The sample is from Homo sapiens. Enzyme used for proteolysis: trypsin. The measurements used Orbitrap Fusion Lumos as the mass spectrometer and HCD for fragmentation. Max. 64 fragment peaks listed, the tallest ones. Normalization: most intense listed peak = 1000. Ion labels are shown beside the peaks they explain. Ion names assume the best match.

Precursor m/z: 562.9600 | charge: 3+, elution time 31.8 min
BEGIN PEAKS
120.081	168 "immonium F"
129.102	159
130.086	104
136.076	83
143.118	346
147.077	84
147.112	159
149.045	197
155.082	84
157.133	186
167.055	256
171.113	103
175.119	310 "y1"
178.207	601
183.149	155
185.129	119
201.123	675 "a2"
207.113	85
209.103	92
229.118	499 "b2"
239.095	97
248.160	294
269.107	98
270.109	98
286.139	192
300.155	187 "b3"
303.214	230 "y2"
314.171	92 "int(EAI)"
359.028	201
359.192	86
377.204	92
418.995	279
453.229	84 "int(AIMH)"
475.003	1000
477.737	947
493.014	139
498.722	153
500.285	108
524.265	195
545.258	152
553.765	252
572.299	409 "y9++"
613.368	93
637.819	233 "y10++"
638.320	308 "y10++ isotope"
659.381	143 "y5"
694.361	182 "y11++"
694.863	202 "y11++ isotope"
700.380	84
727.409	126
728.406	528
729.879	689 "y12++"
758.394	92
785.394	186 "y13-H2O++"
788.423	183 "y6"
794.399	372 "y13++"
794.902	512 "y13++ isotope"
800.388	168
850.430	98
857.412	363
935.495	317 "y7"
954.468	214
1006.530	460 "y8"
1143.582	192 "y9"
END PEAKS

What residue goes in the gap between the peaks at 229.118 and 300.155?
Between the peaks lies a gap of 71.037, matching alanine (A), for which the residue mass is 71.037.

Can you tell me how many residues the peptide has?
14 residues.

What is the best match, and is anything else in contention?
VEAIMHAFENLEKR, very strong, 99%

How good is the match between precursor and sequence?
The calculated m/z equals 562.9593; accordingly, the error equals +1.3 ppm.

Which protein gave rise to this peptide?
Histone-lysine N-methyltransferase SETD5 (SETD5, Q9C0A6), residues 515 to 528.